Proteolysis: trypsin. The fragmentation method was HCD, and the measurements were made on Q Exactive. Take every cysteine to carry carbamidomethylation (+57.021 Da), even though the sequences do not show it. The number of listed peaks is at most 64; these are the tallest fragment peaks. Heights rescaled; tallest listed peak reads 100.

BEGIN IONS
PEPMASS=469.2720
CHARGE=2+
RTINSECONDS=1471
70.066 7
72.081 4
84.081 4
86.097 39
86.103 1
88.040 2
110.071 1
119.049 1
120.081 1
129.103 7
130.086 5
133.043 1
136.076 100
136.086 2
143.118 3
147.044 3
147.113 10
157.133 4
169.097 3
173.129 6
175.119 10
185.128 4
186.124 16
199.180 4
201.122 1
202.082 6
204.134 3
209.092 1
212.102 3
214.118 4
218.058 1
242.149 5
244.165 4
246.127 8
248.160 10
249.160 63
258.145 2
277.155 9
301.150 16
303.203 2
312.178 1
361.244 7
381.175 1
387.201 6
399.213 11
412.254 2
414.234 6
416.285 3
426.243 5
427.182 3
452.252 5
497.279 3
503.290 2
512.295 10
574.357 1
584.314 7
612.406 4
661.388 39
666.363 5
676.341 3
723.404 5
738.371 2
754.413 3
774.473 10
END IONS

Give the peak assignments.
72.08 = Imm-V, 84.08 = Imm-K-NH3, 86.10 = Imm-L/I, 129.10 = y1-H2O, 130.09 = y1-NH3, 136.08 = Imm-Y, 147.11 = y1, 173.13 = internal LS-CO, 201.12 = internal LS, 202.08 = internal SN, 248.16 = y2, 249.16 = a2, 277.16 = b2, 361.24 = y3, 574.36 = y5, 661.39 = y6, 774.47 = y7

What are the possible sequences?
YLSNVITK
Confidence in the match: secure
Lower-ranked matches: none close
Probable co-eluting peptide: NVSIGYVGK, 2+, precursor 468.76. Ions: 204.13 = y2, 214.12 = b2, 301.15 = b3, 303.20 = y3, 414.23 = b4, 723.40 = y7